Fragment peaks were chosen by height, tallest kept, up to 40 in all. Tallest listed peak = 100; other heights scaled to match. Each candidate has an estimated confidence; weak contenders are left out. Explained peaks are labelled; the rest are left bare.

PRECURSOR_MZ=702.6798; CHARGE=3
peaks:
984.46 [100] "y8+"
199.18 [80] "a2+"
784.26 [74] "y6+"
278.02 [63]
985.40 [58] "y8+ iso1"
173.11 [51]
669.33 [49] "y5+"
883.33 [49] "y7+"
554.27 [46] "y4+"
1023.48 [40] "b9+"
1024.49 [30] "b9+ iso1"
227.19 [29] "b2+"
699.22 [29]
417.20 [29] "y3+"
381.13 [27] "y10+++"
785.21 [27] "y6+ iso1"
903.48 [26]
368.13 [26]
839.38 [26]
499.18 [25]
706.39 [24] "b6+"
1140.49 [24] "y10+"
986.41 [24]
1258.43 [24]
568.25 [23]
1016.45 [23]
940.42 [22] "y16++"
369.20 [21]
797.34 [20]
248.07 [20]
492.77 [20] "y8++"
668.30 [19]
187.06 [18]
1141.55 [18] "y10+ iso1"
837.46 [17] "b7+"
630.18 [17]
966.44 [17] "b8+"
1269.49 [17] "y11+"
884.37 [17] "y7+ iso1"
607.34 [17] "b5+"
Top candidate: IIEK(+8)DVMEGVTVDDHMMK(+8)
Match confidence: 0.99
Alternatives: n/a
Molecular formula: C76[13C]12H148N18[15N]4O30S3 | Monoisotopic mass: 2105.0178 Da | Precursor mass error: -0.1 ppm | Share of listed intensity explained: 65% | Species: Homo sapiens | Observed mass: 2105.018 Da

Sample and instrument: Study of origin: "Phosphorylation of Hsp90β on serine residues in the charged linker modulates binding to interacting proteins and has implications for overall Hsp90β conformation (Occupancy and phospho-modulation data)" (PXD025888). The biological material was derived from Homo sapiens. Instrument for these spectra: Orbitrap Fusion. The fragment scans are low resolution (about ±0.5 m/z).